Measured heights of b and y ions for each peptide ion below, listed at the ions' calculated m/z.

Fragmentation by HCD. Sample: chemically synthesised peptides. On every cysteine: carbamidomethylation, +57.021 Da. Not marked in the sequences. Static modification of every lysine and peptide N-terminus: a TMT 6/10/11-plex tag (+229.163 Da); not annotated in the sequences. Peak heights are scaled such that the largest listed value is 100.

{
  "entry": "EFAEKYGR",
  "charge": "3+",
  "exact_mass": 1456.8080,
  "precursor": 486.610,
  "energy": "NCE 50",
  "ms2": [[359.21,100,"b1"],[175.12,78,"y1"],[506.28,74,"b2"],[577.32,50,"b3"],[706.36,36,"b4"],[395.20,25,"y3"],[232.14,22,"y2"],[376.73,4,"y4^2"],[532.31,3,"b5^2"],[952.54,3,"y6"],[476.77,2,"y6^2"],[881.50,2,"y5"],[1099.61,2,"y7"],[752.46,1,"y4"]]
}

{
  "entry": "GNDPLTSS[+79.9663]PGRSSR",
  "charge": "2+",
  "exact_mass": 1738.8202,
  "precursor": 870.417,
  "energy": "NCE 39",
  "ms2": [[516.26,100,"b3"],[659.36,9,"y6"],[401.23,5,"b2"],[349.18,4,"y3"],[726.40,4,"b5"],[175.12,3,"y1"],[287.19,3,"b1"],[827.45,3,"b6"],[1224.57,3,"y11"],[262.15,1,"y2"],[613.31,1,"b4"],[914.48,1,"b7"]]
}

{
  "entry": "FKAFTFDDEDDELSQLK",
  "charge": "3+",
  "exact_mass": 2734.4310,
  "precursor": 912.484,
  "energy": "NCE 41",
  "ms2": [[376.28,100,"y1"],[704.45,94,"y4"],[895.44,85,"b11^2"],[715.89,76,"b8^2"],[489.36,65,"y2"],[658.38,62,"b7^2"],[837.92,37,"b10^2"],[959.96,37,"b12^2"],[527.33,32,"b5^2"],[817.53,31,"y5"],[617.42,28,"y3"],[476.80,27,"b4^2"],[780.41,22,"b9^2"],[805.53,20,"b3"],[403.27,19,"b3^2"],[734.50,19,"b2"],[377.24,18,"b1"],[946.58,18,"y6"],[952.60,17,"b4"],[1430.77,17,"b8"],[1061.60,16,"y7"],[1315.75,15,"b7"],[367.75,14,"b2^2"],[1420.70,12,"y10"],[600.86,10,"b6^2"]]
}

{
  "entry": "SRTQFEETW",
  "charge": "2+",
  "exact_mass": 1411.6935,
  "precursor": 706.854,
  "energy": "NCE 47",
  "ms2": [[574.35,100,"b3"],[205.10,96,"y1"],[489.76,36,"b6^2"],[317.20,32,"b1"],[351.71,28,"b4^2"],[306.14,19,"y2"],[978.52,19,"b6"],[473.30,17,"b2"],[702.41,17,"b4"],[849.48,9,"b5"],[425.24,8,"b5^2"]]
}

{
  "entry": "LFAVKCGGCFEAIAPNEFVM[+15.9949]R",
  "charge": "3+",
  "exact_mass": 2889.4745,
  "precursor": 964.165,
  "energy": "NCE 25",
  "ms2": [[992.03,100,"b14^2"],[956.51,87,"b13^2"],[899.97,60,"b12^2"],[864.45,53,"b11^2"],[908.43,53,"y7"],[979.47,47,"y8"],[343.25,20,"b1"],[799.93,20,"b10^2"],[1163.59,20,"y10"],[1274.62,20,"y20^2"],[509.35,13,"b5^2"],[726.40,13,"b9^2"],[1092.55,13,"y9"],[1162.10,13,"b17^2"],[175.12,7,"y1"],[490.32,7,"b2"],[561.36,7,"b3"],[568.29,7,"y4"],[1116.03,7,"y17^2"],[1165.57,7,"y18^2"],[1201.09,7,"y19^2"]]
}

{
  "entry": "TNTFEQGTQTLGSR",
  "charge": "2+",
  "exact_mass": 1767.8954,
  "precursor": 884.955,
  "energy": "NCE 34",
  "ms2": [[175.12,100,"y1"],[331.22,100,"b1"],[546.31,100,"b3"],[693.38,100,"b4"],[822.42,100,"b5"],[947.49,100,"y9"],[1438.69,100,"y13"],[445.26,67,"b2"],[819.43,67,"y8"],[950.48,67,"b6"],[1076.53,67,"y10"],[1223.60,67,"y11"],[319.17,33,"y3"],[432.26,33,"y4"],[1007.50,33,"b7"],[1236.61,33,"b9"],[1324.65,33,"y12"]]
}

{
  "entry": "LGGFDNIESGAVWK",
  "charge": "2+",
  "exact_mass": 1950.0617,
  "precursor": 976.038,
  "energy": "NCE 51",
  "ms2": [[719.39,100,"b5"],[343.25,94,"b1"],[400.28,69,"b2"],[457.30,68,"b3"],[376.28,67,"y1"],[833.44,64,"b6"],[562.36,29,"y2"],[604.37,26,"b4"],[946.52,5,"b7"],[1075.56,5,"b8"],[661.42,4,"y3"],[1162.59,2,"b9"],[732.46,1,"y4"],[1219.62,1,"b10"]]
}